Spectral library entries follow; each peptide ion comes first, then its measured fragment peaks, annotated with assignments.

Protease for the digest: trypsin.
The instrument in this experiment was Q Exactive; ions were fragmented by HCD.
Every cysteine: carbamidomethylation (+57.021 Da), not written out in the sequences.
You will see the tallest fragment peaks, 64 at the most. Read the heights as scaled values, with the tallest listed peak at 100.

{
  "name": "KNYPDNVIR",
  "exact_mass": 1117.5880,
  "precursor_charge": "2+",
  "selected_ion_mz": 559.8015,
  "mz_values": [129.103,130.087,136.076,146.060,147.113,153.617,163.088,175.119,179.107,188.071,191.082,198.124,208.109,209.091,213.117,226.120,233.093,243.146,247.145,250.119,261.088,278.114,301.085,301.188,327.131,335.136,357.200,365.184,388.199,406.211,426.201,459.258,501.316,551.291,616.343,617.354,713.396,776.366,836.299,836.449,840.349,876.458,990.500,1001.476],
  "intensity_values": [93,13,69,19,9,6,5,37,11,6,13,8,14,13,6,23,15,7,13,61,13,13,6,7,10,6,8,10,14,12,8,7,55,7,20,8,100,19,7,7,8,42,60,12],
  "assignment": ["","","imm Y","","","","","y1","","","","","","","","b2-17","","b2","","int. NY-28","","int. NY","","","int. PDN","","y6(2+)","","b3-18","b3","int. PDNV","","y4","precursor-17(2+)","y5","","y6","","","","","y7","y8",""]
}
Estimated confidence: 0.99

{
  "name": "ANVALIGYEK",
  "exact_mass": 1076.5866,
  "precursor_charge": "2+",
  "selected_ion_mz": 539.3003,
  "mz_values": [120.081,126.092,129.102,130.086,136.076,141.066,141.102,143.118,147.113,158.092,159.113,169.061,169.098,170.060,171.113,175.119,183.150,185.129,186.088,186.124,191.118,192.103,193.097,199.181,200.140,201.124,207.112,218.150,221.092,228.134,235.108,240.135,257.139,258.145,266.150,268.130,272.173,276.156,284.196,285.159,299.139,310.177,311.173,329.193,339.167,350.135,355.235,358.210,371.229,386.242,439.218,463.219,496.240,545.291,573.362,585.349,609.327,722.407,744.353,793.445,850.401,892.532,893.522,974.435],
  "intensity_values": [48,6,54,19,81,23,12,7,36,10,7,24,5,100,9,12,6,6,88,9,5,5,8,6,5,8,10,9,7,7,6,27,6,21,7,6,18,15,8,16,11,7,15,10,9,5,8,7,9,7,10,6,39,5,6,5,22,24,6,32,6,12,5,5],
  "assignment": ["","","y1-18","y1-17","imm Y","","","int. VA-28","y1","a2","","b2-17","","","int. VA","","","int. AL","b2","","","","int. GY-28","","","","","","int. GY","","","","","y2-18","","b3-17","","y2","int. VAL","b3","","","","","b4-17","int. GYE","int. ALIG","","","","y3","int. IGYE","y4","","","","y5","y6","","y7","","","",""]
}
Estimated confidence: 0.99

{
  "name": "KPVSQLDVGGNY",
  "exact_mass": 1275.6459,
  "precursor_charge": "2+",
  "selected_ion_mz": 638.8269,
  "mz_values": [120.081,127.050,129.102,130.086,136.076,147.113,155.118,165.055,169.097,169.134,171.150,173.128,175.119,181.061,182.082,185.165,187.108,191.118,199.145,199.181,213.160,214.119,216.098,219.116,226.155,227.175,229.094,230.077,233.092,240.135,262.086,270.180,279.097,290.114,307.213,325.224,326.245,347.230,360.195,404.253,434.260,444.215,492.212,521.298,540.314,578.314,597.776,598.272,606.368,606.783,653.397,738.343,755.328,768.423,852.388,867.497,918.482,951.459,981.536,1017.557,1050.523,1095.578,1096.570,1163.607],
  "intensity_values": [15,6,36,12,84,21,8,13,6,6,21,9,10,7,13,11,7,9,8,100,9,6,7,27,6,99,9,9,7,7,11,6,7,9,8,11,21,7,7,6,9,7,6,7,10,17,7,8,8,11,11,14,6,27,41,16,10,48,8,8,47,6,15,6],
  "assignment": ["","","","","imm Y","","","","","","","","","","y1","","","","","","","int. VGG","","","b2","","int. GGN","","","","","","y2-17","","b3-18","b3","","","","","","","y5-17","","b5","","","","","","b6","","","b7","","b8","","","b10","","","b11","",""]
}
Estimated confidence: 0.99

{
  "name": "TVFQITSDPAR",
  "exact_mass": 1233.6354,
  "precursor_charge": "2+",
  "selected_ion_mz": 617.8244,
  "mz_values": [120.081,128.107,129.102,129.112,130.086,136.075,141.102,147.112,155.118,158.092,165.102,169.097,169.133,173.128,175.119,185.165,186.123,187.144,197.129,201.086,201.123,214.118,214.154,215.139,219.149,242.148,248.139,259.108,276.134,276.163,296.196,303.169,325.195,326.183,330.179,334.174,343.208,348.192,365.217,389.218,390.207,435.229,458.235,476.252,490.268,527.246,545.267,577.308,644.405,646.314,714.395,718.382,730.382,741.384,744.442,759.397,805.433,815.468,817.445,870.433,877.451,887.455,920.476,1034.527],
  "intensity_values": [85,5,13,2,3,7,2,4,3,3,22,6,3,68,19,2,5,3,3,3,33,5,3,4,3,3,2,8,45,3,2,2,4,9,2,2,100,6,2,2,2,4,4,3,2,2,10,12,2,42,2,2,4,2,3,38,2,3,3,8,3,13,2,24],
  "assignment": ["imm F","","","imm R","","","int. PA-28","","","y1-17","","int. PA","","a2","y1","","","int. IT-28","int. IT-18","","b2","","int. QI-28","int. IT","","int. QI","int. FQ-28","","int. FQ","","","","y3-18","y3-17","b3-18","","y3","b3","","int. FQI","","y8-18(2+)","y4","b4","int. FQIT","","y5","","","y6","","","","y7-18","","y7","","","","y8-17","","y8","","y9"]
}
Estimated confidence: 0.99